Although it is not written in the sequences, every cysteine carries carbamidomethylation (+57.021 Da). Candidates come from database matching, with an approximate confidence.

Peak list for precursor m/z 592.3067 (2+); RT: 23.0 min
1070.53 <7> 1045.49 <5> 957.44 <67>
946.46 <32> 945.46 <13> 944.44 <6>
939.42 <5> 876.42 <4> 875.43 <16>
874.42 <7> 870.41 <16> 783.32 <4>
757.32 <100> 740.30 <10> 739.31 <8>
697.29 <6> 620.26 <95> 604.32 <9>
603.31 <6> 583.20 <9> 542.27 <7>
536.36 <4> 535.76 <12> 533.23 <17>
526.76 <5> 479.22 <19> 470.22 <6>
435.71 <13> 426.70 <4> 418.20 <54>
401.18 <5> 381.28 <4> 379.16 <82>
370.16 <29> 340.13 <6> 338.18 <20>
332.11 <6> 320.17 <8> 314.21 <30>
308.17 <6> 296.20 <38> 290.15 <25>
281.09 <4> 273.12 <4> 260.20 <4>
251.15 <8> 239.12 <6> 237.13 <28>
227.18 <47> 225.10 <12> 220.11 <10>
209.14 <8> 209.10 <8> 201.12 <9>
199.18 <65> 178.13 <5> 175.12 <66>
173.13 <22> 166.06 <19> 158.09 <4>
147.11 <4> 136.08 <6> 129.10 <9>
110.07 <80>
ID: LLSIHSDQDR
How sure: 99%
Modified residues: none
Molecular formula: C49H82N16O18
Mass error: -0.4 ppm
Neutral mass: 1182.599 Da
Labelled peaks: 110.07 imm H, 158.09 y1-NH3, 173.13 internal LS-CO, 175.12 y1, 199.18 a2, 201.12 internal LS, 225.10 internal HS, 227.18 b2, 251.15 internal IH, 273.12 y2-NH3, 290.15 y2, 296.20 b3-H2O, 314.21 b3, 320.17 internal SIH-H2O, 338.18 internal SIH, 340.13 internal HSD, 370.16 y6-H2O²⁺, 379.16 y6²⁺, 401.18 y3-NH3, 418.20 y3, 426.70 y7-H2O²⁺, 435.71 y7²⁺, 470.22 y8-H2O²⁺, 479.22 y8²⁺, 526.76 y9-H2O²⁺, 533.23 y4, 535.76 y9²⁺, 620.26 y5, 739.31 y6-H2O, 740.30 y6-NH3, 757.32 y6, 870.41 y7, 939.42 y8-H2O, 957.44 y8, 1070.53 y9

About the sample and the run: Sample details: run type: standard. Fragmented by HCD. Sample: chemically synthesised peptides.